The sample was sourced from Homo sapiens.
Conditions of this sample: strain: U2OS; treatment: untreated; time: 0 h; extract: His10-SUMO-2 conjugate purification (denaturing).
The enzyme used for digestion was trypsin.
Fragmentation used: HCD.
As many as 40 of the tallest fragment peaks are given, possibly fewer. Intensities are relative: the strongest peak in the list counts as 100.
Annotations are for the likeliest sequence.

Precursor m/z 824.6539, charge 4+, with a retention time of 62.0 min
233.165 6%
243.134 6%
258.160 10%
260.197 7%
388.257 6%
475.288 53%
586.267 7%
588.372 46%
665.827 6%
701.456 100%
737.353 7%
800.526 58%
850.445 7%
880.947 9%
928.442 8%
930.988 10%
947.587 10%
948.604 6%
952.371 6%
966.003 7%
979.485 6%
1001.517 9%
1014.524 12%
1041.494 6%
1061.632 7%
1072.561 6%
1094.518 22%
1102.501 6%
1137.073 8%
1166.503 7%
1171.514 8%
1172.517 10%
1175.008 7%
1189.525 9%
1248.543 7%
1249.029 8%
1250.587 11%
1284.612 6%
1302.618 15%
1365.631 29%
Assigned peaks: 260.197 (y2 +LK), 388.257 (y3 +Q), 475.288 (y4 +S), 588.372 (y5 +I), 701.456 (y6 +L), 800.526 (y7 +V), 947.587 (y8 +F), 1061.632 (y9 +N), 243.134 (b2 +LE), 928.442 (b9), 1102.501 (b11 +SS), 1189.525 (b12 +S), 1302.618 (b13 +I), 1175.008 (b24^2+), 1248.543 (b25^2+ +F), 1171.514 (b12-18), 1172.517 (b12-17), 586.267 (b12-18^2+), 1284.612 (b13-18), 1166.503 (b24-17^2+)
Sequence: LESKPSNGDSSSINQSADSGGTDNFVLISQLK
Probability: 90%
Mods: none
Monoisotopic mass: 3294.5852 Da
Backbone bonds with an ion: 13 of 31
Protein: Protein FAM76B (FAM76B, Q5HYJ3)
Position in protein: 222-253
Measured neutral mass: 3294.586 Da